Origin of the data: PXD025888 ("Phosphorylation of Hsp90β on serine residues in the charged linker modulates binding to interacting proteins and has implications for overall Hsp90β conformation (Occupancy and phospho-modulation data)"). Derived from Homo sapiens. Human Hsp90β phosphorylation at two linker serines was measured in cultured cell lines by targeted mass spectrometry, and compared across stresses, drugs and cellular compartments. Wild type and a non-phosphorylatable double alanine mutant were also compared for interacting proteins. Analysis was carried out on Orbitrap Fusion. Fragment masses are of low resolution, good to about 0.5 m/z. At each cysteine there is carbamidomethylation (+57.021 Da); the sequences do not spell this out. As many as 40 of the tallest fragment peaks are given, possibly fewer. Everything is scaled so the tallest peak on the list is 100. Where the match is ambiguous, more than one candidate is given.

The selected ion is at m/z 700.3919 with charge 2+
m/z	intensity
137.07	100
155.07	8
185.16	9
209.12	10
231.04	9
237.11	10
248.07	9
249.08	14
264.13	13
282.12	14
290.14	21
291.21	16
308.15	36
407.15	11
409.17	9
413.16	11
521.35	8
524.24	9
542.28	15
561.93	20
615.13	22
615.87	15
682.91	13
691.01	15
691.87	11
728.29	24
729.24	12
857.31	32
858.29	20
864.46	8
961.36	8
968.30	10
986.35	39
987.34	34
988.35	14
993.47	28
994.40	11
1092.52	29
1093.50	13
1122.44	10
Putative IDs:
  GIHVETLETEK(+8)K(+8) (confident)
PTMs: a heavy SILAC label on K11 and a heavy SILAC label on K12 | Elemental formula: C48[13C]12H102N12[15N]4O21 | Explained intensity: 38% | Taxon: Homo sapiens | Residues the ladder does not order: G1-H3, T6-E8, T9-K11
Fragment ions:
155.07: y1+
521.35: y4+
864.46: y7+
993.47: y8+
1092.52: y9+
308.15: b3+
407.15: b4+
137.07: y1-H2O+
290.14: b3-H2O+
994.40: y8+ isotope
1093.50: y9+ isotope